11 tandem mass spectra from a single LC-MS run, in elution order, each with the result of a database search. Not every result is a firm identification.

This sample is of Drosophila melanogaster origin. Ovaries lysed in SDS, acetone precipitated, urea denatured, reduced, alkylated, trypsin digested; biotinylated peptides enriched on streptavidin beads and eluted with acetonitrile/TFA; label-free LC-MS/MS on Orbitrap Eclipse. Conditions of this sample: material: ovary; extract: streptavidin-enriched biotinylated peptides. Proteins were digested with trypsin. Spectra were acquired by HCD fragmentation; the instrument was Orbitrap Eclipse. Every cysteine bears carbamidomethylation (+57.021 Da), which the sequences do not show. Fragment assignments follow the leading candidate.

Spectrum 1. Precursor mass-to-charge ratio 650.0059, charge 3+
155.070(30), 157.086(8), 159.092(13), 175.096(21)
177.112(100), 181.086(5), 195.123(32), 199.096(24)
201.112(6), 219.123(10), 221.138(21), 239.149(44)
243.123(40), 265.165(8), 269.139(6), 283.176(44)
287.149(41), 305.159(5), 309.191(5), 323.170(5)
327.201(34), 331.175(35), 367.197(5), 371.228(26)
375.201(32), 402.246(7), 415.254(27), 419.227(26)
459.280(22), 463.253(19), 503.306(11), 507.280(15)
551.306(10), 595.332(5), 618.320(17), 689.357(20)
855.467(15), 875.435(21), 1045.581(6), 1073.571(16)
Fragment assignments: 159.092 -> imm. W; 283.176 -> b5-H2O(2+); 402.246 -> y4; 419.227 -> b8-H2O(2+); 618.320 -> y6; 689.357 -> y7; 855.467 -> b8; 875.435 -> y8; 1045.581 -> a10; 1073.571 -> b10
Best hit: ALRLETGNFAWASEGVAR
Certainty: probable, 90%

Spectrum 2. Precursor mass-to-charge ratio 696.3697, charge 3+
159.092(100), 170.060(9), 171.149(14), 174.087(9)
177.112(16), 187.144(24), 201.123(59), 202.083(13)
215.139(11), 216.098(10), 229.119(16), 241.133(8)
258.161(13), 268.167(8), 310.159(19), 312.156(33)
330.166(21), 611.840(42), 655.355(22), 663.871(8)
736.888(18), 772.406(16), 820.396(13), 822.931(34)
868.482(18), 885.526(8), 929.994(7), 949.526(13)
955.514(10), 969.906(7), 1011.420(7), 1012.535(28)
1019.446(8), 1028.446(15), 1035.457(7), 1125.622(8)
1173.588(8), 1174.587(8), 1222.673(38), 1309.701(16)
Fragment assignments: 159.092 -> imm. W; 187.144 -> internal-IT-CO; 201.123 -> a2; 215.139 -> internal-IT; 229.119 -> b2; 268.167 -> internal-PLG; 312.156 -> b3-H2O; 330.166 -> b3; 611.840 -> y11(2+); 655.355 -> y12(2+); 736.888 -> y13(2+); 772.406 -> y14(2+); 822.931 -> y15(2+); 868.482 -> y7; 929.994 -> y17(2+); 955.514 -> y8; 1012.535 -> y9; 1125.622 -> y10; 1222.673 -> y11; 1309.701 -> y12
Best hit: DITITAYSPLGSPNRPWAK
Certainty: secure, 99%

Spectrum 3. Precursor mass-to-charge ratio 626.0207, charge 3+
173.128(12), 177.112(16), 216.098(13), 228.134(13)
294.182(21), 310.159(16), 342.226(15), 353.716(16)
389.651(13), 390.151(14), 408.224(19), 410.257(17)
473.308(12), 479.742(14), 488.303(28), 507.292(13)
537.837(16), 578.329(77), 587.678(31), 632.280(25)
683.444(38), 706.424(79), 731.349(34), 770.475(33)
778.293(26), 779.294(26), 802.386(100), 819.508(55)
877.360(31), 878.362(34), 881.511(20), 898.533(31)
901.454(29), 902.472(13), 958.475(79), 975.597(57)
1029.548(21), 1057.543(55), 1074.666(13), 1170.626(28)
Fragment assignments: 228.134 -> internal-AVG; 294.182 -> y2; 353.716 -> y6(2+); 408.224 -> y3; 410.257 -> y7(2+); 479.742 -> b9(2+); 488.303 -> y9(2+); 507.292 -> y4; 537.837 -> y10(2+); 578.329 -> y5; 587.678 -> y16(3+); 632.280 -> b5; 706.424 -> y6; 731.349 -> b6; 802.386 -> b7; 819.508 -> y7; 901.454 -> b8; 958.475 -> b9; 975.597 -> y9; 1029.548 -> a10; 1057.543 -> b10; 1074.666 -> y10; 1170.626 -> b11
Best hit: DMRQTVAVGVIKAVNFK
Certainty: secure, 99%

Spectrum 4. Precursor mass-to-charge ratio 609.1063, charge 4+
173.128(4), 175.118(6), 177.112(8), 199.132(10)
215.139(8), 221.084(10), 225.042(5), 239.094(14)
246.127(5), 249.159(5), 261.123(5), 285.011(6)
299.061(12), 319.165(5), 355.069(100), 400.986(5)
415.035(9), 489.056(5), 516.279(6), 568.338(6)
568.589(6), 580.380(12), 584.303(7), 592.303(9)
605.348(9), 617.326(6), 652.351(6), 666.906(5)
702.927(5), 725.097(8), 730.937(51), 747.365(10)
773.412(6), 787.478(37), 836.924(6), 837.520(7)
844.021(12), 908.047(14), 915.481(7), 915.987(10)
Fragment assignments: 175.118 -> y1; 261.123 -> b2; 568.338 -> y21(4+); 568.589 -> y21(4+) iso1; 584.303 -> internal-PASTVQ; 666.906 -> y11(2+); 725.097 -> y20(3+); 730.937 -> y13(2+); 747.365 -> b7; 787.478 -> y14(2+); 844.021 -> y15(2+); 908.047 -> y16(2+)
Best hit: YPASTVQILGAEKALFRALKTR
Certainty: probable, 90%

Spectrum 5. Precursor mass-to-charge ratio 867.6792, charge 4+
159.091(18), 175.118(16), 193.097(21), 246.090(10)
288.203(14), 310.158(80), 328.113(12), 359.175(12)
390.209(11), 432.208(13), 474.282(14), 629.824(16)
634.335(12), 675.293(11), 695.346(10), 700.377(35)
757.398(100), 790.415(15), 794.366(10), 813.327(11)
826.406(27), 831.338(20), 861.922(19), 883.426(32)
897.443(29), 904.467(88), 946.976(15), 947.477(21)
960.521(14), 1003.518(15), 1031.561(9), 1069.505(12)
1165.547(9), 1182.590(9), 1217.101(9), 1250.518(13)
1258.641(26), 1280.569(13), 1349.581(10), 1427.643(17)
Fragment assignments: 175.118 -> y1; 246.090 -> b2; 359.175 -> b3; 790.415 -> y7; 826.406 -> y16(2+); 861.922 -> y17(2+); 897.443 -> y18(2+); 946.976 -> y19(2+); 947.477 -> y19(2+) iso1; 960.521 -> y9; 1003.518 -> y20(2+); 1031.561 -> y10; 1250.518 -> b12; 1349.581 -> b13
Best hit: NMITGTSQADCAVLIVAAGTGEFEAGISKNGQTR
Certainty: probable, 90%

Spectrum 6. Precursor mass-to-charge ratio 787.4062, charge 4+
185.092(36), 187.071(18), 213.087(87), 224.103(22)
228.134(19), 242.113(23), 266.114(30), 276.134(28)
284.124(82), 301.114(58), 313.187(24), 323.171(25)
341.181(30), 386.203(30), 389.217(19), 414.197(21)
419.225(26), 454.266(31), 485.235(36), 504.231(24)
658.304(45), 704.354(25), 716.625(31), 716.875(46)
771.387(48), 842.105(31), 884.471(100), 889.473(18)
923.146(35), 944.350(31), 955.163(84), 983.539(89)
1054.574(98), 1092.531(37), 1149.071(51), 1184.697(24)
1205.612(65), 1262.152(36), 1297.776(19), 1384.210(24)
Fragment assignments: 185.092 -> a2; 213.087 -> b2; 224.103 -> internal-PGS-H2O; 242.113 -> internal-PGS; 266.114 -> b3-H2O; 284.124 -> b3; 323.171 -> internal-PAPG; 341.181 -> internal-PGSV; 419.225 -> y5; 454.266 -> internal-PGSVI; 704.354 -> y8; 716.625 -> y27(4+); 716.875 -> y27(4+) iso1; 889.473 -> y10; 955.163 -> y27(3+); 1092.531 -> y20(2+); 1149.071 -> y21(2+); 1205.612 -> y22(2+); 1262.152 -> y23(2+)
Best hit: DPAPGSVILLENVRFYVEEEGKGLDASGGK
Certainty: probable, 90%

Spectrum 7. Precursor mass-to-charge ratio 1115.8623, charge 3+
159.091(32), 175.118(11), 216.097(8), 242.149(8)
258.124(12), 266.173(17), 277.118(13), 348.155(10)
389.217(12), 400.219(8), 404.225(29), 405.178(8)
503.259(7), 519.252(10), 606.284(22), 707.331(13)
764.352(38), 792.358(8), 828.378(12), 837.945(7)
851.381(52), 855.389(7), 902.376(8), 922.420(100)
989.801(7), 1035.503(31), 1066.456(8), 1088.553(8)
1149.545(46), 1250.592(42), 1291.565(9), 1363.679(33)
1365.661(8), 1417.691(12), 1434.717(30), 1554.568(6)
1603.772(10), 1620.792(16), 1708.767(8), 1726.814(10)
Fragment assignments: 159.091 -> imm. W; 175.118 -> y1; 216.097 -> internal-NT; 242.149 -> internal-LQ; 258.124 -> internal-AW; 277.118 -> internal-FE; 348.155 -> internal-SM(+15.99)L; 389.217 -> b3; 400.219 -> internal-ALTN; 404.225 -> y3; 405.178 -> internal-QFE; 503.259 -> b4; 519.252 -> y4; 606.284 -> y5; 707.331 -> y6; 764.352 -> y7; 851.381 -> y8; 922.420 -> y9; 1035.503 -> y10; 1066.456 -> b9; 1149.545 -> y11; 1250.592 -> y12; 1363.679 -> y13; 1417.691 -> y14-NH3; 1434.717 -> y14; 1603.772 -> y15-NH3; 1620.792 -> y15; 1708.767 -> b15-NH3
Best hit: FLQNTNNSM(+15.99)LQFEAAWALTNIASGTSDQTR
Certainty: secure, 99%

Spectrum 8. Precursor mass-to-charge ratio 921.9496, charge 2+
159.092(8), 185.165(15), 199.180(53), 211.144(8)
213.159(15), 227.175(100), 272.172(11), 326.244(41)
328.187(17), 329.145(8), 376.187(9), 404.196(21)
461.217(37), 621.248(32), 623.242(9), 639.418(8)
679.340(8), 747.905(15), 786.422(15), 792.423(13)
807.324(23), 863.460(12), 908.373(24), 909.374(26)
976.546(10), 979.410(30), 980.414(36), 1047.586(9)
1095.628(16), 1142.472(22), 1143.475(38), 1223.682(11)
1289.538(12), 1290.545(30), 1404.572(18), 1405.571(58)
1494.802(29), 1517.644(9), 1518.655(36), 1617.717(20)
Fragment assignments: 159.092 -> imm. W; 185.165 -> internal-IV-CO; 199.180 -> a2; 213.159 -> internal-IV; 227.175 -> b2; 326.244 -> b3; 328.187 -> internal-VLD; 376.187 -> internal-LDF; 404.196 -> y3; 461.217 -> y4; 621.248 -> y5; 807.324 -> y6; 908.373 -> y7; 909.374 -> y7 iso1; 979.410 -> y8; 980.414 -> y8 iso1; 1142.472 -> y9; 1289.538 -> y10; 1404.572 -> y11; 1517.644 -> y12
Best hit: LIVLDFYATWCGPCK
Certainty: secure, 99%

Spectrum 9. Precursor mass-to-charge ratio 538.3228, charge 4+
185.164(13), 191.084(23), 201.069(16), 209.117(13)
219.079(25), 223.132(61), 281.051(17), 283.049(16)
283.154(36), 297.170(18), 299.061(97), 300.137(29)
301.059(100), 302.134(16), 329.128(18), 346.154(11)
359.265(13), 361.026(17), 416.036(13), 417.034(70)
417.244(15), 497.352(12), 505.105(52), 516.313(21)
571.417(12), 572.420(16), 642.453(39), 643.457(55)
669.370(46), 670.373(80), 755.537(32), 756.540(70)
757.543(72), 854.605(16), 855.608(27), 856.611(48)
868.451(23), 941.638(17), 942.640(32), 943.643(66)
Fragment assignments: 417.244 -> y4; 516.313 -> y5
Best hit: EHALLAFTLGVKQLIVGVNK
Certainty: uncertain, 60%

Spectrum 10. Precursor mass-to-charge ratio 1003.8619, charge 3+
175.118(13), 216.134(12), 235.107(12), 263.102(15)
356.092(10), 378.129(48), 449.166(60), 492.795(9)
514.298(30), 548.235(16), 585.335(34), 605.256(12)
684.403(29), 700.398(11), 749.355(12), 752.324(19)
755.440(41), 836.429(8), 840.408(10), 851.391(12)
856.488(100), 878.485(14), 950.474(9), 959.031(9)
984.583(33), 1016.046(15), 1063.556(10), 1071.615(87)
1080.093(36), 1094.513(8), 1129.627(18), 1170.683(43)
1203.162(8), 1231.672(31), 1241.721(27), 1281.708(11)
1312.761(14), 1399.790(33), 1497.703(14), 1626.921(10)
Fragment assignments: 175.118 -> y1; 216.134 -> internal-SK; 235.107 -> a2; 263.102 -> b2; 378.129 -> b3; 449.166 -> b4; 492.795 -> y9(2+); 514.298 -> y4; 548.235 -> b5; 585.335 -> y5; 605.256 -> b6; 684.403 -> y6; 700.398 -> y14(2+); 749.355 -> b15(2+); 752.324 -> b7; 755.440 -> y7; 840.408 -> b17-H2O(2+); 851.391 -> b8; 856.488 -> y8; 984.583 -> y9; 1016.046 -> y21(2+); 1071.615 -> y10; 1080.093 -> y22(2+); 1094.513 -> b10; 1129.627 -> y23(2+); 1170.683 -> y11; 1203.162 -> y24(2+); 1231.672 -> y25(2+); 1241.721 -> y12; 1312.761 -> y13; 1399.790 -> y14; 1497.703 -> b15; 1626.921 -> y17
Best hit: DFDAVGFVKDFAAGGISAAVSKTAVAPIER
Certainty: secure, 99%

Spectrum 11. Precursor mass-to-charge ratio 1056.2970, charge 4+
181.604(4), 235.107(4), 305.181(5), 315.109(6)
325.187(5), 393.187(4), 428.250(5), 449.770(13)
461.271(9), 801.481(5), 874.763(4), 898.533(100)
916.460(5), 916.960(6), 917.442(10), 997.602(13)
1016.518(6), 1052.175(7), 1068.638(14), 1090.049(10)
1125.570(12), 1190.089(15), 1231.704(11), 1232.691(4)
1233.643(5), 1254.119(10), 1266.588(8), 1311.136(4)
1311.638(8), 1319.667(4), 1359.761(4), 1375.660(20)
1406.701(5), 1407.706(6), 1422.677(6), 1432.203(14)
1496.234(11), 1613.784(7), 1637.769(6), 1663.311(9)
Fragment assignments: 235.107 -> internal-FS; 305.181 -> y3; 325.187 -> internal-AVPG; 449.770 -> y10(2+); 461.271 -> y5; 801.481 -> y9; 898.533 -> y10; 916.460 -> b16(2+); 916.960 -> b16(2+) iso1; 917.442 -> b24(3+); 997.602 -> y11; 1016.518 -> b18(2+); 1052.175 -> b27(3+); 1068.638 -> y12; 1090.049 -> b19(2+); 1125.570 -> b20(2+); 1190.089 -> b21(2+); 1231.704 -> y13; 1254.119 -> b22(2+); 1311.136 -> b23(2+); 1311.638 -> b23(2+) iso1; 1359.761 -> y14; 1375.660 -> b24(2+); 1432.203 -> b25(2+); 1496.234 -> b26(2+)
Best hit: DSDGNITCRPIFSRIVSLFAEQNELQYAVPGGLIGVGTK
Certainty: probable, 90%